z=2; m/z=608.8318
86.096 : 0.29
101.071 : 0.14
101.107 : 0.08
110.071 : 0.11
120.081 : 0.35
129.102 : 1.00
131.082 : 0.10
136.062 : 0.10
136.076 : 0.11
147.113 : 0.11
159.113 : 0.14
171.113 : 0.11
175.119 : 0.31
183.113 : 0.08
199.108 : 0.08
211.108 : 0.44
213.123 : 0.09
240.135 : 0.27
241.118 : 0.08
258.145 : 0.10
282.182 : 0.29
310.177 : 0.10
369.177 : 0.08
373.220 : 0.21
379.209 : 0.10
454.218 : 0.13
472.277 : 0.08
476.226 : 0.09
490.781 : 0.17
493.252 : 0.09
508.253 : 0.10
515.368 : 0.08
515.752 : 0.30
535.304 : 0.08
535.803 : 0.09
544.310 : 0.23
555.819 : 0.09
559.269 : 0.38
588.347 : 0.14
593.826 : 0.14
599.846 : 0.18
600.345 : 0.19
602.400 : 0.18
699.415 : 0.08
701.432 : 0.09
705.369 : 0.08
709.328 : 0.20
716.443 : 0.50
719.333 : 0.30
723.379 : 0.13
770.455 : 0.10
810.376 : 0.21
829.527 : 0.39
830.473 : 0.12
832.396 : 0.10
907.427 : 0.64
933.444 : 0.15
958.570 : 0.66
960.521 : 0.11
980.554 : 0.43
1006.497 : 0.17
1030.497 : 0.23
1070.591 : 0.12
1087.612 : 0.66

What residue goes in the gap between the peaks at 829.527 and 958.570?
A residue mass of 129.043, that of glutamate (E), matches the observed gap of 129.043.

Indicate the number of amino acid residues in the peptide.
The peptide has 10 residues.

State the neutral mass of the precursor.
1215.649 Da; that is (m/z − 1.00728) times 2.

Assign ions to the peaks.
* 147.113 = y1 +K
* 588.347 = y5
* 716.443 = y6 +K
* 829.527 = y7 +L
* 958.570 = y8 +E
* 129.102 = y1-H2O
* 699.415 = y6-NH3
* 86.096 = imm L/I
* 101.107 = imm K
* 120.081 = imm F

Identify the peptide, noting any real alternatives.
(-18.01)-EFELKDIRGK
P(correct): 0.90
Close rivals: none found

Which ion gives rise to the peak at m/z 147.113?
The peak at m/z 147.113 comes from y1, that is, the last residue (K), charge 1+.

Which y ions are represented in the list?
y1, y5, y6, y7 and y8.

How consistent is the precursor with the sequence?
The calculated m/z equals 608.8379; accordingly, the error equals -10.0 ppm.